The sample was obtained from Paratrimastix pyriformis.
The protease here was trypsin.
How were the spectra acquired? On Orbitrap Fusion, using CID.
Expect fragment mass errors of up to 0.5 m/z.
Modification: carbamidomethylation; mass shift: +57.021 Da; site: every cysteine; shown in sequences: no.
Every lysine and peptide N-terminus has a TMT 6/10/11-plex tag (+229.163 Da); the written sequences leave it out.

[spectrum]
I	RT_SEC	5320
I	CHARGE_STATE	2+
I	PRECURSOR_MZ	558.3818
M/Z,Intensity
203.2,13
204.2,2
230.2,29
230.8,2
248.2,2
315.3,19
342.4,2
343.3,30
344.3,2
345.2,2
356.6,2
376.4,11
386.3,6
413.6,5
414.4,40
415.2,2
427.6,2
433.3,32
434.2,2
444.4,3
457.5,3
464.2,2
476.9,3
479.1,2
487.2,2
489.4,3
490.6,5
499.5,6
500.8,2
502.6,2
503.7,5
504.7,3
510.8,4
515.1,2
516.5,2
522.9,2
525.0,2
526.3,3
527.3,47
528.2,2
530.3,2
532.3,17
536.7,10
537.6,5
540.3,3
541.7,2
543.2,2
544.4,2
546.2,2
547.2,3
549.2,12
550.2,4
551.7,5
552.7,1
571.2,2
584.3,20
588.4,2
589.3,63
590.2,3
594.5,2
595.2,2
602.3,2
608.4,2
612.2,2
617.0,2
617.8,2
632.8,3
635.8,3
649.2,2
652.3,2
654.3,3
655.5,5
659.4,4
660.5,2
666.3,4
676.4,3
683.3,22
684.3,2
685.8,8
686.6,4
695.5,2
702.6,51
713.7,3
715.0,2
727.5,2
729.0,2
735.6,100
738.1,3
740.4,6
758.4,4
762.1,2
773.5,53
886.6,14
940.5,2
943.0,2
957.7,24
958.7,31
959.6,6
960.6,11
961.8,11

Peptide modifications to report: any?
No, none.

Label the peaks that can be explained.
376.4,y1
433.3,y2
532.3,y3
589.3,y4
702.6,y5
773.5,y6
343.3,b1
414.4,b2
527.3,b3
584.3,b4
683.3,b5
740.4,b6
315.3,a1
386.3,a2
499.5,a3
549.2,precursor-H2O(2+)
434.2,y2 isotope
528.2,b3 isotope
590.2,y4 isotope
684.3,b5 isotope

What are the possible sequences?
LALGVGK
Probability: 0.99

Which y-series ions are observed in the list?
y1, y2, y3, y4, y5 and y6.